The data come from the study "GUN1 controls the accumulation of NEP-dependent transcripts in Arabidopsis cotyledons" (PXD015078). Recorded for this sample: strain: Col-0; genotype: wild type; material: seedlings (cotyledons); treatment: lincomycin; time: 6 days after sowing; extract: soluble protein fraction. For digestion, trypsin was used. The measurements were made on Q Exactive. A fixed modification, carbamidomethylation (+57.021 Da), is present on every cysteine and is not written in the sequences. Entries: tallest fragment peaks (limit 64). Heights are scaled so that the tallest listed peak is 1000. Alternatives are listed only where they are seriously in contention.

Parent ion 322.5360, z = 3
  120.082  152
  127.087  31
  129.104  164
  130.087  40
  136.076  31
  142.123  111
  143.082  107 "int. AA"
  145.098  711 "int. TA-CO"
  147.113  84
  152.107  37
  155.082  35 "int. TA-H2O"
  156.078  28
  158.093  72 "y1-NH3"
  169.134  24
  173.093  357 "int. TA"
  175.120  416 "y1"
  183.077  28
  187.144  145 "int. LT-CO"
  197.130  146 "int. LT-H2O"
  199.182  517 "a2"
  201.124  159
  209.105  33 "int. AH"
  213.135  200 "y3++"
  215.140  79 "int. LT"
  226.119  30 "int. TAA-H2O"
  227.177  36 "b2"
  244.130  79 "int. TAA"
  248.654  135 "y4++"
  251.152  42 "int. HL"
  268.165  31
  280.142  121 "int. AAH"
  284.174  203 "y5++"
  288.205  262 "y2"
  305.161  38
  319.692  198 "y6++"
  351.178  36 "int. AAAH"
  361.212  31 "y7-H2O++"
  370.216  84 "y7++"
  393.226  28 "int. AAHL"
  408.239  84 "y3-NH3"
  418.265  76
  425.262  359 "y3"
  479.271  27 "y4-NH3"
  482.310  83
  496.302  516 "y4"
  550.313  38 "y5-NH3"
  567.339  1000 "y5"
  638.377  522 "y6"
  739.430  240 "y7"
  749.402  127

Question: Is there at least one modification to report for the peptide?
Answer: No, nothing to report.

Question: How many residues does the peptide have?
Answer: The peptide is 9 residues long.

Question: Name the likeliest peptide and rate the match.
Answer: LLTAAAHLR
Conf.: secure, 99%
Lower-ranked matches: -

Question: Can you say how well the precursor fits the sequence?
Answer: That is an error of +4.5 ppm, since the calculated m/z is 322.5345.

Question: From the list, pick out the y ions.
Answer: y1, y2, y3, y4, y5, y6 and y7.

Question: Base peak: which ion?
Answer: The signal at m/z 567.339 corresponds to y5, namely the last 5 residues (AAHLR), charge 1+.

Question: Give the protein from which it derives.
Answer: Triphosphate tunnel metalloenzyme 3 (TTM3, Q9SIY3), residues 9 to 17 (shared; other genes: 1).